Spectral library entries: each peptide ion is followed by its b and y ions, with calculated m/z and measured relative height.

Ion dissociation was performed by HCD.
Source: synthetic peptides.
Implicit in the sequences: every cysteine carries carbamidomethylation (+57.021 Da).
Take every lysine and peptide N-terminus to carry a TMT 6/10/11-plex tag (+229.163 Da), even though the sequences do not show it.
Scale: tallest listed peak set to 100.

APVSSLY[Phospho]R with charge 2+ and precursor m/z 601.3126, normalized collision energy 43
175.1190 | 63 [y1]; 301.2073 | 100 [b1]; 398.2601 | 10 [b2]
418.1486 | 9 [y2]; 451.2126 | 1 [y7 2+]; 497.3285 | 18 [b3]
531.2327 | 4 [y3]; 584.3605 | 19 [b4]; 618.2647 | 10 [y4]
671.3926 | 36 [b5]; 705.2968 | 26 [y5]; 784.4766 | 14 [b6]
804.3652 | 8 [y6]; 901.4179 | 74 [y7]

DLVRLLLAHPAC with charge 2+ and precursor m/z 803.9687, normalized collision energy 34
179.0485 | 46 [y1]; 250.0856 | 39 [y2]; 345.1971 | 15 [b1]
347.1384 | 100 [y3]; 458.2812 | 5 [b2]; 470.3131 | 3 [b6 2+]
484.1973 | 6 [y4]; 526.8551 | 10 [b7 2+]; 555.2344 | 3 [y5]
557.3496 | 4 [b3]; 562.3737 | 21 [b8 2+]; 630.9031 | 75 [b9 2+]
631.8737 | 4 [y11 2+]; 668.3185 | 2 [y6]; 679.4295 | 17 [b10 2+]
713.4507 | 5 [b4]; 714.9481 | 23 [b11 2+]; 826.5348 | 2 [b5]
939.6189 | 3 [b6]; 1050.5876 | 1 [y9]; 1052.7029 | 7 [b7]
1123.7400 | 21 [b8]; 1260.7990 | 36 [b9]; 1262.7402 | 3 [y11]

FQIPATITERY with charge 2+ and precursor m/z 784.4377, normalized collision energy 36
182.0812 | 2 [y1]; 338.1823 | 17 [y2]; 377.2386 | 36 [b1]
467.2249 | 3 [y3]; 505.2972 | 100 [b2]; 568.2725 | 4 [y4]
618.3813 | 70 [b3]; 681.3566 | 4 [y5]; 693.9008 | 13 [b10 2+]
715.4340 | 1 [b4]; 782.4043 | 4 [y6]; 786.4711 | 17 [b5]
853.4414 | 5 [y7]; 887.5188 | 26 [b6]; 950.4942 | 96 [y8]
1000.6029 | 7 [b7]; 1063.5782 | 18 [y9]; 1101.6505 | 4 [b8]
1191.6368 | 25 [y10]; 1230.6931 | 7 [b9]

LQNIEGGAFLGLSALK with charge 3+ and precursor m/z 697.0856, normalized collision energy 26
343.2543 | 5 [b1]; 376.2757 | 78 [y1]; 489.3598 | 84 [y2]
560.3969 | 54 [y3]; 585.3558 | 8 [b3]; 647.4290 | 80 [y4]
696.4084 | 100 [y12 2+]; 698.4398 | 15 [b4]

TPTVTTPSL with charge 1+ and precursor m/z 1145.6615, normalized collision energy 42
219.1339 | 7 [y2]; 316.1867 | 15 [y3]; 331.2179 | 100 [b1]
417.2344 | 1 [y4]; 428.2707 | 2 [b2]; 529.3184 | 43 [b3]
628.3867 | 20 [b4]; 729.4344 | 9 [b5]; 830.4821 | 1 [b6]

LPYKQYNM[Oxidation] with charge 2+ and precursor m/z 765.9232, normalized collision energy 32
166.0532 | 3 [y1]; 280.0962 | 4 [y2]; 343.2543 | 100 [b1]
440.3070 | 2 [b2]; 443.1595 | 2 [y3]; 480.8178 | 9 [b4 2+]
544.8470 | 14 [b5 2+]; 594.7997 | 13 [y7 2+]; 603.3704 | 4 [b3]
626.3787 | 18 [b6 2+]; 683.4002 | 31 [b7 2+]; 928.4760 | 3 [y5]
960.6282 | 2 [b4]; 1088.6869 | 1 [b5]; 1091.5393 | 2 [y6]
1188.5920 | 33 [y7]

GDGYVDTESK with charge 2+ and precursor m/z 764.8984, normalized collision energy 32
287.1917 | 9 [b1]; 376.2757 | 19 [y1]; 402.2186 | 77 [b2]
459.2401 | 11 [b3]; 463.3078 | 43 [y2]; 592.3503 | 11 [y3]
622.3034 | 32 [b4]; 693.3980 | 100 [y4]; 721.3718 | 25 [b5]
808.4250 | 34 [y5]; 836.3987 | 92 [b6]; 907.4934 | 21 [y6]
937.4465 | 9 [b7]; 1066.4890 | 26 [b8]; 1070.5568 | 6 [y7]
1127.5781 | 57 [y8]; 1153.5211 | 8 [b9]; 1242.6051 | 8 [y9]

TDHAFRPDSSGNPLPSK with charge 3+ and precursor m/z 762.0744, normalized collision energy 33
280.6839 | 4 [y3 2+]; 292.1555 | 4 [b3 2+]; 327.6741 | 6 [b4 2+]
331.2179 | 13 [b1]; 376.2757 | 57 [y1]; 446.2448 | 43 [b2]
463.3078 | 13 [y2]; 479.2588 | 7 [b6 2+]; 560.3605 | 100 [y3]
583.3038 | 13 [b3]; 585.2987 | 24 [b8 2+]; 654.3409 | 9 [b4]
672.3307 | 4 [b10 2+]; 673.4446 | 6 [y4]; 700.8414 | 4 [b11 2+]
757.8629 | 33 [b12 2+]; 770.4974 | 13 [y5]; 801.4092 | 9 [b5]
806.3893 | 13 [b13 2+]; 862.9313 | 4 [b14 2+]; 919.9892 | 9 [y15 2+]
957.5104 | 6 [b6]; 1115.6259 | 9 [y9]; 1169.5901 | 6 [b8]